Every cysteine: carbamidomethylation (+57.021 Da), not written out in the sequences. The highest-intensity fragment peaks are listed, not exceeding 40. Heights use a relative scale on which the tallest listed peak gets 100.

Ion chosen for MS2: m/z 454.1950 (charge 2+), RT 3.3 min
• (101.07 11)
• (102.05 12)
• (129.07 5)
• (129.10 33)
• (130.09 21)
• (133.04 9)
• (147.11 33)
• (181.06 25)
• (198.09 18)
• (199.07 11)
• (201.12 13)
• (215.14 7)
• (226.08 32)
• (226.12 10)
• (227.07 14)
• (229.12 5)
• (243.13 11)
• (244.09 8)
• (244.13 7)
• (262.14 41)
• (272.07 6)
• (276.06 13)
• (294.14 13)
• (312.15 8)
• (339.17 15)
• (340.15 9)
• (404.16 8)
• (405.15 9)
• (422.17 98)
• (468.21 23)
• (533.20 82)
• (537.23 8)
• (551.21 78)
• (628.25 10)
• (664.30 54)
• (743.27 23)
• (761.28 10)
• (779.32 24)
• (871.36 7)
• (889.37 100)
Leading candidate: QDLECDK, near certain
Calculated monoisotopic mass: 906.3753 Da
Precursor error: +0.2 ppm
Share of listed intensity explained: 75%
Backbone bonds with an ion: 6 of 6
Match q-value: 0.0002
Order not shown by the fragments: none
Assignments:
• (101.07 11) = a1
• (102.05 12) = immonium E
• (129.07 5) = ?
• (129.10 33) = y1-H2O
• (130.09 21) = y1-NH3
• (133.04 9) = immonium C(cam)
• (147.11 33) = y1
• (181.06 25) = ?
• (198.09 18) = ?
• (199.07 11) = ?
• (201.12 13) = DL-CO internal
• (215.14 7) = LE-CO internal
• (226.08 32) = b2-H2O
• (226.12 10) = ?
• (227.07 14) = b2-NH3
• (229.12 5) = DL internal
• (243.13 11) = LE internal
• (244.09 8) = b2
• (244.13 7) = y2-H2O
• (262.14 41) = y2
• (272.07 6) = ?
• (276.06 13) = CD internal
• (294.14 13) = ?
• (312.15 8) = ?
• (339.17 15) = b3-H2O
• (340.15 9) = b3-NH3
• (404.16 8) = y3-H2O
• (405.15 9) = ?
• (422.17 98) = y3
• (468.21 23) = b4-H2O
• (533.20 82) = y4-H2O
• (537.23 8) = ?
• (551.21 78) = y4
• (628.25 10) = ?
• (664.30 54) = y5
• (743.27 23) = b6-H2O
• (761.28 10) = b6
• (779.32 24) = y6
• (871.36 7) = ?
• (889.37 100) = ?

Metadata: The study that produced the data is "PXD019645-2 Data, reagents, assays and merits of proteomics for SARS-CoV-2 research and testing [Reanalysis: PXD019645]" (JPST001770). Proteins were digested with trypsin. Measured on Orbitrap Fusion Lumos.